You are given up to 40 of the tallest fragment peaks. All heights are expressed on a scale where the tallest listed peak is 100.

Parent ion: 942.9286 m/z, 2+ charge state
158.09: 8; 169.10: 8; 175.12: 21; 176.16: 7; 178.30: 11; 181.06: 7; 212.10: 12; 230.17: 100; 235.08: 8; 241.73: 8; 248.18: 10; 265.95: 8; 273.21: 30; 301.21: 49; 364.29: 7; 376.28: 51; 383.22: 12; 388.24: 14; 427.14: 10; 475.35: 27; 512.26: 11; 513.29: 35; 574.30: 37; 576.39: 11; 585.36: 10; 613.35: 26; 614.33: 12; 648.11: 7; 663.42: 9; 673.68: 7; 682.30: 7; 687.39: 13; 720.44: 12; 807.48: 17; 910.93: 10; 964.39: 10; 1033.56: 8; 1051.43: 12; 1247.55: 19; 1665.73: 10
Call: [TMT6plex]-ASADLM[Oxidation]SYC[Carbamidomethyl]EEHAR (very strong)
Calculated monoisotopic mass: 1883.8345 Da; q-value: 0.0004; Protein's organism: Mus musculus
What each peak is:
158.09: 8 = y1-NH3; 169.10: 8 = n/a; 175.12: 21 = y1; 176.16: 7 = n/a; 178.30: 11 = n/a; 181.06: 7 = n/a; 212.10: 12 = n/a; 230.17: 100 = intact tag; 235.08: 8 = n/a; 241.73: 8 = n/a; 248.18: 10 = n/a; 265.95: 8 = n/a; 273.21: 30 = a1; 301.21: 49 = b1; 364.29: 7 = n/a; 376.28: 51 = n/a; 383.22: 12 = y3; 388.24: 14 = b2; 427.14: 10 = n/a; 475.35: 27 = n/a; 512.26: 11 = y4; 513.29: 35 = n/a; 574.30: 37 = b4; 576.39: 11 = n/a; 585.36: 10 = n/a; 613.35: 26 = n/a; 614.33: 12 = n/a; 648.11: 7 = n/a; 663.42: 9 = n/a; 673.68: 7 = n/a; 682.30: 7 = n/a; 687.39: 13 = b5; 720.44: 12 = n/a; 807.48: 17 = n/a; 910.93: 10 = precursor-CH4SO(2+); 964.39: 10 = y7; 1033.56: 8 = n/a; 1051.43: 12 = y8; 1247.55: 19 = y10-CH4SO; 1665.73: 10 = n/a
Another precursor seems to contribute: [TMT6plex]-APNTPASGANGDGSM[Oxidation]SQTQSGSTVK[TMT6plex]/3 at m/z 942.13, with y1 376.28, y2 475.35, y3 576.39, b4 613.35, y4 663.42, y5 720.44, y6 807.48

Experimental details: The sample is from Mus musculus. Recorded for this sample: material: spinal cord, Triton X-100 insoluble fraction; extract: 0.5% Triton X-100 insoluble fraction. Digested with trypsin. Instrument = Orbitrap Fusion Lumos.